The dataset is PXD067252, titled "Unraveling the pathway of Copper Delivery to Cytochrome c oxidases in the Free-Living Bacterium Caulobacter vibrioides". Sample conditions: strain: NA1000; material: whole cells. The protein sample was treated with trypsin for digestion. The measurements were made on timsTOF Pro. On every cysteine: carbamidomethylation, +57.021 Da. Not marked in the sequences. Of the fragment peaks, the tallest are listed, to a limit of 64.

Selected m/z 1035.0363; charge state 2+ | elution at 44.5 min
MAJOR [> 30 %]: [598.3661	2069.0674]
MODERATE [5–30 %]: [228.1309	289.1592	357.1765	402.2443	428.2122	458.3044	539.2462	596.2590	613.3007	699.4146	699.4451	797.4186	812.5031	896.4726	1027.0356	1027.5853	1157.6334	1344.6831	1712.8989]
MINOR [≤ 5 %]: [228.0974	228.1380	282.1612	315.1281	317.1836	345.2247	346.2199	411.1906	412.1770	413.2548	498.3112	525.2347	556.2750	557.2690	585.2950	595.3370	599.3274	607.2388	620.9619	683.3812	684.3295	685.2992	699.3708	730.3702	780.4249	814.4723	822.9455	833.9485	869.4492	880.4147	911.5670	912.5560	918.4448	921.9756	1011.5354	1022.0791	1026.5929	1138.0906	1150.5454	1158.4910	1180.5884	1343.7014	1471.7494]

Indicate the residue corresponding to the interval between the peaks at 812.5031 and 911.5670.
The gap comes to 99.0639. The residue that fits is valine (V), residue mass 99.0684.

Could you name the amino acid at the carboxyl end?
R, arginine.

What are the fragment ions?
228.1309 -> b(2), 289.1592 -> y(2), 315.1281 -> int. NEA, 357.1765 -> b(3), 402.2443 -> y(3), 411.1906 -> b(4)-17, 428.2122 -> b(4), 539.2462 -> b(5)-17, 556.2750 -> b(5), 585.2950 -> a(6), 596.2590 -> b(6)-17, 598.3661 -> y(5), 613.3007 -> b(6), 699.4146 -> y(6), 797.4186 -> b(8), 812.5031 -> y(7), 911.5670 -> y(8), 1026.5929 -> y(9), 1157.6334 -> y(10), 1158.4910 -> b(11), 1343.7014 -> y(12), 1712.8989 -> y(16), 2069.0674 -> precursor

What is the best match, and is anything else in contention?
LNEAQGLADMDVLTPVLNR [near certain]

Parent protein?
diguanylate cyclase (dgcA, A0A0H3CCZ8), residues 76 to 94.

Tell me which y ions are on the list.
y2, y3, y5, y6, y7, y8, y9, y10, y12 and y16.

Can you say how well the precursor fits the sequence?
The m/z calculates to 1035.0384, so the error is -2.0 ppm.